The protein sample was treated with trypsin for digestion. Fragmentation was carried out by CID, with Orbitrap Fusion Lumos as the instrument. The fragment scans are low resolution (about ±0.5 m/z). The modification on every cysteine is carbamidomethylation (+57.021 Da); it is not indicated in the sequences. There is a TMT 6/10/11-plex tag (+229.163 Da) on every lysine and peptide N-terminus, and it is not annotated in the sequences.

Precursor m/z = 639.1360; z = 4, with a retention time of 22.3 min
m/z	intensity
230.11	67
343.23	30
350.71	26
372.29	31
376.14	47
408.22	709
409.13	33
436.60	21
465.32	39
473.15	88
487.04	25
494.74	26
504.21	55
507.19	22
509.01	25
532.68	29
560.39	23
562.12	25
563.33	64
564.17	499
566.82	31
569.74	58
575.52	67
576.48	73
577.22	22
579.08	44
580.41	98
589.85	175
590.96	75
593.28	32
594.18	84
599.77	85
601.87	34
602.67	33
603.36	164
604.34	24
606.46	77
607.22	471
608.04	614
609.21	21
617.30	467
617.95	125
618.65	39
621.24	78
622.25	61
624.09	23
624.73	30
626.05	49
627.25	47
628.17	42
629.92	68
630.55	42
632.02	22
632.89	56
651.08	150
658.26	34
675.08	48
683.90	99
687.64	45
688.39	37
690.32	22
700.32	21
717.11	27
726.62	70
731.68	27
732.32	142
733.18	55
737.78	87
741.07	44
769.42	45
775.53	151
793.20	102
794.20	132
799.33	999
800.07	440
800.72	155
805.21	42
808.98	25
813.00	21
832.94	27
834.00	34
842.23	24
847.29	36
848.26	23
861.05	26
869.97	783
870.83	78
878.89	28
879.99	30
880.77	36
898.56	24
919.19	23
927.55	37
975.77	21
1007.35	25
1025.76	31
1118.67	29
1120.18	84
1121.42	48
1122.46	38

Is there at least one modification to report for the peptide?
No.

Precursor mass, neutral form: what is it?
2552.515 Da, which is the difference m/z − 1.00728 multiplied by 4.

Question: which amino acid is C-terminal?
That is lysine (K).

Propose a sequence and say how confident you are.
IKDGGSYVAKDEVQK
P(correct): 0.99

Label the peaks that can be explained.
603.36 [y3]; 732.32 [y4]; 869.97 [y12 2+]; 580.41 [y12 3+]; 737.78 [y14 3+]; 343.23 [b1]; 408.22 [b3 2+]; 608.04 [b11 3+]; 651.08 [b12 3+]; 604.34 [y3 M+1]; 733.18 [y4 M+1]

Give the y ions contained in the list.
y3, y4, y12 and y14.

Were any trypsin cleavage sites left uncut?
Yes: after K2 and K10 (2 in all).

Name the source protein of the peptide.
Terminal nucleotidyltransferase 4B (TENT4B, Q8NDF8), residues 333 to 347.

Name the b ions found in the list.
b1, b3, b11 and b12.